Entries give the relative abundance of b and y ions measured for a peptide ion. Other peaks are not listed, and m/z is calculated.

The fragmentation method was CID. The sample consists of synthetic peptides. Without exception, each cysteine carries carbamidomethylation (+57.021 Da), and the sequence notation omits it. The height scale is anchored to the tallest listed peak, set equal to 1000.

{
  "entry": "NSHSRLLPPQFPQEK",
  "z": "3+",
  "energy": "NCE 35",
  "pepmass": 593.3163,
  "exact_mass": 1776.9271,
  "peakList": {"170.074": [1, "b3^2"], "202.082": [9, "b2"], "251.137": [13, "y4^2"], "276.155": [28, "y2"], "291.641": [35, "b5^2"], "339.141": [36, "b3"], "348.183": [128, "b6^2"], "404.725": [422, "b7^2"], "426.173": [13, "b4"], "437.227": [39, "y7^2"], "453.251": [142, "b8^2"], "485.753": [1000, "y8^2"], "501.267": [80, "y4"], "542.295": [40, "y9^2"], "565.807": [99, "b10^2"], "582.274": [60, "b5"], "639.341": [33, "b11^2"], "648.335": [65, "y5"], "695.358": [58, "b6"], "720.404": [129, "y12^2"], "751.897": [32, "b13^2"], "776.394": [51, "y6"], "788.933": [304, "y13^2"], "808.442": [408, "b7"], "816.418": [56, "b14^2"], "832.449": [18, "y14^2"], "873.446": [218, "y7"], "905.495": [11, "b8"], "970.499": [356, "y8"], "1002.548": [6, "b9"], "1083.583": [11, "y9"], "1130.607": [4, "b10"], "1196.667": [3, "y10"], "1277.675": [1, "b11"]}
}

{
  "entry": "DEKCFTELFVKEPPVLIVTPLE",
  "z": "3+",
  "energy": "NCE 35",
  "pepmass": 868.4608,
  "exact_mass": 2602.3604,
  "peakList": {"245.077": [1, "b2"], "261.145": [6, "y2"], "267.105": [1, "b4^2"], "358.197": [163, "y3"], "373.172": [1, "b3"], "391.163": [1, "b6^2"], "459.245": [76, "y4"], "512.226": [1, "b8^2"], "533.202": [1, "b4"], "558.313": [24, "y5"], "585.760": [4, "b9^2"], "635.295": [6, "b10^2"], "667.900": [6, "y12^2"], "671.397": [18, "y6"], "680.271": [1, "b5"], "699.342": [10, "b11^2"], "763.863": [57, "b12^2"], "781.319": [6, "b6"], "784.482": [13, "y7"], "790.969": [6, "y14^2"], "812.390": [9, "b13^2"], "860.916": [1, "b14^2"], "883.550": [1, "y8"], "910.361": [32, "b7"], "910.450": [32, "b15^2"], "962.556": [2, "y17^2"], "966.992": [73, "b16^2"], "980.603": [2, "y9"], "1023.445": [189, "b8"], "1023.534": [189, "b17^2"], "1073.069": [322, "b18^2"], "1077.655": [23, "y10"], "1116.105": [33, "y19^2"], "1123.593": [1000, "b19^2"], "1170.514": [10, "b9"], "1180.153": [5, "y20^2"], "1206.698": [13, "y11"], "1228.661": [35, "b21^2"], "1269.582": [36, "b10"], "1334.793": [3, "y12"], "1397.677": [2, "b11"], "1433.861": [1, "y13"], "1526.720": [1, "b12"]}
}

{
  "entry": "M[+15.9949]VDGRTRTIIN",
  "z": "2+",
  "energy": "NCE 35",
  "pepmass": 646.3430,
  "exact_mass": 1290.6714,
  "peakList": {"246.145": [14, "y2"], "247.111": [8, "b2"], "288.134": [1, "b5^2"], "359.216": [4, "y6^2"], "359.229": [4, "y3"], "362.138": [15, "b3"], "419.159": [15, "b4"], "437.267": [10, "y7^2"], "460.277": [24, "y4"], "465.778": [1000, "y8^2"], "467.232": [67, "b8^2"], "523.291": [117, "y9^2"], "523.774": [117, "b9^2"], "575.261": [59, "b5"], "580.316": [262, "b10^2"], "616.378": [200, "y5"], "676.308": [13, "b6"], "717.425": [27, "y6"], "832.409": [9, "b7"], "873.526": [2, "y7"], "930.548": [10, "y8"], "1045.575": [10, "y9"], "1046.541": [3, "b9"], "1144.643": [2, "y10"], "1159.625": [24, "b10"]}
}

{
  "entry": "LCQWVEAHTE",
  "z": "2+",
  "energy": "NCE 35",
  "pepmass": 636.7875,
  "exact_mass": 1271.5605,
  "peakList": {"249.108": [46, "y2"], "274.122": [326, "b2"], "343.161": [1, "y6^2"], "386.167": [175, "y3"], "402.181": [188, "b3"], "457.204": [249, "y4"], "500.230": [71, "y8^2"], "512.737": [23, "b8^2"], "563.261": [197, "b9^2"], "580.245": [328, "y9^2"], "586.247": [779, "y5"], "588.260": [272, "b4"], "685.315": [491, "y6"], "687.328": [464, "b5"], "816.371": [192, "b6"], "871.394": [730, "y7"], "887.408": [134, "b7"], "999.453": [1000, "y8"], "1024.467": [123, "b8"], "1125.515": [12, "b9"], "1159.484": [10, "y9"]}
}

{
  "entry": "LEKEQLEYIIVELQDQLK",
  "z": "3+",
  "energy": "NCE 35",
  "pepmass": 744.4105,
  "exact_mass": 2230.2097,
  "peakList": {"243.134": [46, "b2"], "252.145": [2, "y4^2"], "260.197": [76, "y2"], "371.211": [116, "b6^2"], "371.229": [116, "b3"], "388.255": [100, "y3"], "437.237": [28, "y7^2"], "486.772": [130, "y8^2"], "500.271": [66, "b4"], "503.282": [834, "y4"], "517.264": [85, "b8^2"], "543.314": [103, "y9^2"], "573.806": [380, "b9^2"], "599.856": [48, "y10^2"], "628.330": [128, "b5"], "630.348": [593, "b10^2"], "631.341": [1000, "y5"], "679.882": [646, "b11^2"], "681.387": [169, "y11^2"], "744.403": [2, "b12^2"], "744.425": [2, "y6"], "800.945": [564, "b13^2"], "864.975": [900, "b14^2"], "870.457": [161, "b7"], "873.468": [754, "y7"], "922.488": [336, "b15^2"], "931.001": [49, "y15^2"], "972.536": [622, "y8"], "986.517": [480, "b16^2"], "995.049": [30, "y16^2"], "1033.520": [148, "b8"], "1059.570": [7, "y17^2"], "1085.620": [233, "y9"], "1146.604": [225, "b9"], "1198.704": [21, "y10"], "1259.688": [123, "b10"], "1358.757": [63, "b11"], "1361.767": [9, "y11"], "1487.799": [21, "b12"], "1600.883": [3, "b13"], "1731.953": [1, "y14"], "1843.969": [3, "b15"]}
}